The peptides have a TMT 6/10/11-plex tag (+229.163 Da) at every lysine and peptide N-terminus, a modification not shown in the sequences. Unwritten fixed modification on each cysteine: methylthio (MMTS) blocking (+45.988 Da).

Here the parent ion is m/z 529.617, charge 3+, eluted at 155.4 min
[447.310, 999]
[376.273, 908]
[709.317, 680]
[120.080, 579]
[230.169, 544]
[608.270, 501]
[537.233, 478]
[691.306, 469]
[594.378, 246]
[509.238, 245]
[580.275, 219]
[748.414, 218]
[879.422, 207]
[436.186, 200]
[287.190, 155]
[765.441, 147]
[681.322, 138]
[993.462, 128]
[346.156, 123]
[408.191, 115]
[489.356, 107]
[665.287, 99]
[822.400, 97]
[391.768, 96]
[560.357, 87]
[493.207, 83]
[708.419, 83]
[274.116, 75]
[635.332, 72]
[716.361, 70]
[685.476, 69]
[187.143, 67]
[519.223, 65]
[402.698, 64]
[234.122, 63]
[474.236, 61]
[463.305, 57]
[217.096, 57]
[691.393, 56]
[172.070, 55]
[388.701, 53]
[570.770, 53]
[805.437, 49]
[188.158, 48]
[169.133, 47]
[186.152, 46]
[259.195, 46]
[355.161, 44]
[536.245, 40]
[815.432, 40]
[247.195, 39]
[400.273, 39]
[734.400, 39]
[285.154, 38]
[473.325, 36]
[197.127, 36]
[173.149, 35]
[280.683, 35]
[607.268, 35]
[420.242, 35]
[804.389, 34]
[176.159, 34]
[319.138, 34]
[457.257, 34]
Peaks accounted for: 120.080 Imm-F; 172.070 int. GN; 230.169 intact tag; 259.195 a(1); 285.154 int. LGN; 287.190 b(1); 319.138 int. GNF; 376.273 y(1); 408.191 a(2); 436.186 b(2); 447.310 y(2); 509.238 a(3); 519.223 b(3)-18; 537.233 b(3); 580.275 a(4); 594.378 y(3); 608.270 b(4); 681.322 a(5); 691.306 b(5)-18; 691.393 y(4)-17; 708.419 y(4); 709.317 b(5); 748.414 y(5)-17; 765.441 y(5); 804.389 b(6)-18; 822.400 b(6); 879.422 b(7); 993.462 b(8)
Hits: {"GCTATLGNFAK": 0.99}
Mods: only the fixed ones; Formula: C63[13C]8H117N15[15N]2O19S2; Explained intensity: 79%; Order not shown by the fragments: none

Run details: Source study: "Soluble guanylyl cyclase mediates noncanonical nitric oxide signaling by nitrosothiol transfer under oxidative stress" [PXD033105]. The study covers Mus musculus and Rattus norvegicus. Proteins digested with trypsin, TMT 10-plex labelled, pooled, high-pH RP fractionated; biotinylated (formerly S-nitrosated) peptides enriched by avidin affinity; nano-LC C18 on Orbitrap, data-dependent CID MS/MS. The proteins had been digested by trypsin. MS/MS acquired on Q Exactive HF.